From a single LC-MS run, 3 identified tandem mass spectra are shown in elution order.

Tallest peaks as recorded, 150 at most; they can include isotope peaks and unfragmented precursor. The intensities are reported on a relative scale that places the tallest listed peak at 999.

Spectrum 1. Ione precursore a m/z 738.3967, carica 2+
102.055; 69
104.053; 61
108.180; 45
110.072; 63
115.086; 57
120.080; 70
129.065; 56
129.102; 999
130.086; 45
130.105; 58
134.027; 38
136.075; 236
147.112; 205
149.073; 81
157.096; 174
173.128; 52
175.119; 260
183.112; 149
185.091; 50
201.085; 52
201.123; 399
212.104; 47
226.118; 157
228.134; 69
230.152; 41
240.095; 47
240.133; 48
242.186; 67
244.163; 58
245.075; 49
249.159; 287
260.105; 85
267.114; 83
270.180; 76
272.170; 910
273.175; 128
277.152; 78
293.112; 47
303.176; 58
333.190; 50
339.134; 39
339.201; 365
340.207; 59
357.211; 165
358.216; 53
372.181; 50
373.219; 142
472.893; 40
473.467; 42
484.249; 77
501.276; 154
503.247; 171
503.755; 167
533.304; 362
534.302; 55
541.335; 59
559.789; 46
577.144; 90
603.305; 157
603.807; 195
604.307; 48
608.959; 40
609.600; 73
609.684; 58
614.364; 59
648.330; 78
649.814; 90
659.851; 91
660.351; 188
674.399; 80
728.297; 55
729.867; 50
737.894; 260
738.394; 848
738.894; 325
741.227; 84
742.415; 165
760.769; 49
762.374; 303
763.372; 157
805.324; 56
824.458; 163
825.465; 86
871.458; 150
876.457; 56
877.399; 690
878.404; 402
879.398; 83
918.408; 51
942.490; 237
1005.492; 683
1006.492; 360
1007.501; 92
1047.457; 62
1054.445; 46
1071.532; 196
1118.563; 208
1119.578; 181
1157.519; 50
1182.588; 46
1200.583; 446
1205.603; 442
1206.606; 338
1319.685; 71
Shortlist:
1. GVISLKDNDSLSAR selected as M+1 (99%)
Calculated monoisotopic mass: 1473.7787 Da
Share of listed intensity explained: 59%
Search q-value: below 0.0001
Stretches of unproven order: G1-V2, S10-L11, S12-A13
Peak labels: 129.10 is a2, 130.11 is a2 iso1, 157.10 is b2, 173.13 is internal-IS-CO, 175.12 is y1, 183.11 is internal-IS-H2O, 201.12 is internal-IS, 242.19 is a3, 270.18 is b3, 333.19 is y3, 339.20 is b4-H2O, 340.21 is b4-H2O iso1, 357.21 is b4, 358.22 is b4 iso1, 503.25 is y9(2+), 533.30 is y5, 534.30 is y5 iso1, 559.79 is y10(2+), 603.31 is y11(2+), 603.81 is y11(2+) iso1, 604.31 is y11(2+) iso2, 648.33 is y6, 659.85 is y12(2+), 660.35 is y12(2+) iso1, 737.89 is prec(2+), 738.39 is prec(2+) iso1, 738.89 is prec(2+) iso2, 762.37 is y7, 763.37 is y7 iso1, 877.40 is y8, 878.40 is y8 iso1, 942.49 is b9, 1005.49 is y9, 1006.49 is y9 iso1, 1007.50 is y9 iso2, 1118.56 is y10, 1205.60 is y11, 1206.61 is y11 iso1

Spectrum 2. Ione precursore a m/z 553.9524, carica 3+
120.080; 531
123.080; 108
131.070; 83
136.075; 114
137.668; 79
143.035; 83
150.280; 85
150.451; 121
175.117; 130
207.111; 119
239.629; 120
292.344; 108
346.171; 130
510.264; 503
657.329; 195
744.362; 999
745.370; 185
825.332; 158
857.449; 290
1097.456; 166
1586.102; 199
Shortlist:
1. SGTVTQEVLSFFTSR selected as M+1 (90%)
Calculated monoisotopic mass: 1657.8312 Da
Share of listed intensity explained: 66%
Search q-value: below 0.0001
Stretches of unproven order: S1-V8, F12-S14
Peak labels: 120.08 is imm(F), 175.12 is y1, 346.17 is y3-NH3, 510.26 is y4, 657.33 is y5, 744.36 is y6, 745.37 is y6 iso1, 857.45 is y7

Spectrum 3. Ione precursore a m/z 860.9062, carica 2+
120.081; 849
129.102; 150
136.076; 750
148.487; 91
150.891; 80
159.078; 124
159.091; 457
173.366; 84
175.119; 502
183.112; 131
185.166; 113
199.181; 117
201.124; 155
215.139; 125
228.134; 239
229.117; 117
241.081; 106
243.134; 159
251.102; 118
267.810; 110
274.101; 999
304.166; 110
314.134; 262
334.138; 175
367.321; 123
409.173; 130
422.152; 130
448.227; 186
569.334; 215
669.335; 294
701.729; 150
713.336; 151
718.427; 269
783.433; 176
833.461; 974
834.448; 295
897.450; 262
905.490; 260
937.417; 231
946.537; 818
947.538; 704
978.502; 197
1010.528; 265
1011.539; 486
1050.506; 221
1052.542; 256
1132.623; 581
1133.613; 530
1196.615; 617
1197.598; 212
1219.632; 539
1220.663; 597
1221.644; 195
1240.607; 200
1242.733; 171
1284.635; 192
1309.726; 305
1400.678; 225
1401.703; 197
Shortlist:
1. TGDYSWLDLSM(+15.99)LFR selected as M+1 (99%)
Calculated monoisotopic mass: 1718.7974 Da
Share of listed intensity explained: 42%
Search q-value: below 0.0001
Stretches of unproven order: T1-G2, Y4-S5, D8-L9, S10-F13
Peak labels: 120.08 is imm(F), 136.08 is imm(Y), 159.08 is b2, 159.09 is imm(W), 175.12 is y1, 274.10 is b3, 669.34 is y5, 718.43 is y6-CH4SO, 897.45 is y7, 946.54 is y8-CH4SO, 947.54 is y8-CH4SO iso1, 1010.53 is y8, 1011.54 is y8 iso1, 1196.62 is y9

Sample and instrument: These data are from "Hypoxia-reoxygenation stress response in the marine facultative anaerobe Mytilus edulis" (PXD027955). Taxonomy: Mytilus edulis. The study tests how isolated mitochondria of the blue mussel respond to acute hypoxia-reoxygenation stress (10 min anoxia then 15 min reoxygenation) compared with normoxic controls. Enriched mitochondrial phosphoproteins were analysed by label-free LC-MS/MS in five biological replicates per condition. Sample conditions: material: digestive gland mitochondria; extract: phosphoprotein enrichment; treatment: normoxic control. Digestion: trypsin. Spectra were acquired on Q Exactive.